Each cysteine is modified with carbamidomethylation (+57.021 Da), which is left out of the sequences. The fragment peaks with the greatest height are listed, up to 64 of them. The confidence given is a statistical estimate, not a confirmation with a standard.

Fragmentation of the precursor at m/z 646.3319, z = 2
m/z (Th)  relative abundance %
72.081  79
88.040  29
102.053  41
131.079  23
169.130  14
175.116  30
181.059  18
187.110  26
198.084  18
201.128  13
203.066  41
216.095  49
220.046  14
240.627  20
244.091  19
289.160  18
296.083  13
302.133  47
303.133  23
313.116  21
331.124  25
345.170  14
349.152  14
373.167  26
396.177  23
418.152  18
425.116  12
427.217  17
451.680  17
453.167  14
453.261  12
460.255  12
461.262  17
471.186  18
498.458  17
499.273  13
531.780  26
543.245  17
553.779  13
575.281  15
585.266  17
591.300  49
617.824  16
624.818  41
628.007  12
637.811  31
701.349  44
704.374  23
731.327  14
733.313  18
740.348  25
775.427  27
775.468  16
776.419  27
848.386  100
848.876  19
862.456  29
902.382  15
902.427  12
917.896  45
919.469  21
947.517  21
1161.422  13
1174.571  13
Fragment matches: 72.081 = imm(V), 88.040 = imm(D), 175.116 = y1, 187.110 = b2, 216.095 = int. AGS, 244.091 = int. DAG, 289.160 = y2, 302.133 = b3, 331.124 = int. SDAG, 373.167 = b4, 460.255 = y3, 591.300 = y4, 637.811 = precursor-NH3²⁺, 701.349 = b8, 704.374 = y5, 775.427 = y6, 862.456 = y7, 919.469 = y8, 1174.571 = y11-H2O
First choice: VSDAGSAIMK[Carbamyl]NR (fairly high)
Chemical formula: C51H90N18O19S
Error: +11.0 ppm
Bonds covered: 10 of 11
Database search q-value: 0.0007
From protein: Protein vip1 (L484_017758, W9RDT5)
Location: 203-214
Neutral mass: 1290.649 Da

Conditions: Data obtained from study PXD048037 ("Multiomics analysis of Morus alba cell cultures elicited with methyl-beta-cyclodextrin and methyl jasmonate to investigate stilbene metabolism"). The sample under study is from Morus alba. Enzyme: trypsin. Mass spectrometer: 6550 iFunnel Q-TOF LC/MS. Fragmentation method: CID.